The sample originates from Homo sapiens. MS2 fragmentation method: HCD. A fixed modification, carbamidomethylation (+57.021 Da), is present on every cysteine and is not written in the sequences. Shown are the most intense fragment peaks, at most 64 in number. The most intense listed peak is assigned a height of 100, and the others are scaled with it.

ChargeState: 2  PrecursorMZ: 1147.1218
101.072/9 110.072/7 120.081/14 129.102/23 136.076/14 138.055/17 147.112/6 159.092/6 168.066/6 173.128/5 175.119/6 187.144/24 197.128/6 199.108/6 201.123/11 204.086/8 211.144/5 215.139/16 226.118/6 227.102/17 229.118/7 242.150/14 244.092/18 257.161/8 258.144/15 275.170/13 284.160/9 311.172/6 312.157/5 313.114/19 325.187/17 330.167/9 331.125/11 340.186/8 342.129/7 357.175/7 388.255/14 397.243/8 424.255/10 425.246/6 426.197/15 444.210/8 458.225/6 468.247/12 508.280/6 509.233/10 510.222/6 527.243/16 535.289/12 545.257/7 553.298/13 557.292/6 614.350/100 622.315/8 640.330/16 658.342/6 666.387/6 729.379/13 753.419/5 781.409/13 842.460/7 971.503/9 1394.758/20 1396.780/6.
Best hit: TIN[Deamidated]QSLLQPLNVEIDPEIQK (very likely, 90%); else TINQ[Deamidated]SLLQPLNVEIDPEIQK (long shot, 10%)
Mods: deamidation on N3
Calculated monoisotopic mass: 2292.2213 Da
Precursor mass error: +3.4 ppm
Measured neutral mass: 2292.229 Da
Order taken from the database: T1-I2, L7-Q8, P9-V12, P16-E17
Annotation for the first candidate:
ion	m/z
y1	147.112
y2	275.170
y3	388.255
y5	614.350
y6	729.379
y7	842.460
y8	971.503
y12	1394.758
b2	215.139
b3	330.167
b4	458.225
b5	545.257
b6	658.342
y1-H2O	129.102
y2-H2O	257.161
y2-NH3	258.144
b2-H2O	197.128
b3-H2O	312.157
b5-H2O	527.243
b6-H2O	640.330
b7-H2O	753.419
a2	187.144
internal SL-CO	173.128
internal PE-CO	199.108
internal SL	201.123
internal PL	211.144
internal QP	226.118
internal PE	227.102
internal IN[Deamidated]	229.118
internal LQ	242.150
internal N[Deamidated]Q	244.092
internal N[Deamidated]QS-H2O	313.114
internal PLN	325.187
internal N[Deamidated]QS	331.125
internal PEI	340.186
internal DPE	342.129
internal IN[Deamidated]Q	357.175
internal PLNV	424.255
internal IN[Deamidated]QS	444.210
internal PEIQ	468.247
internal PLNVE	553.298
internal PLNVEI	666.387
Q immonium	101.072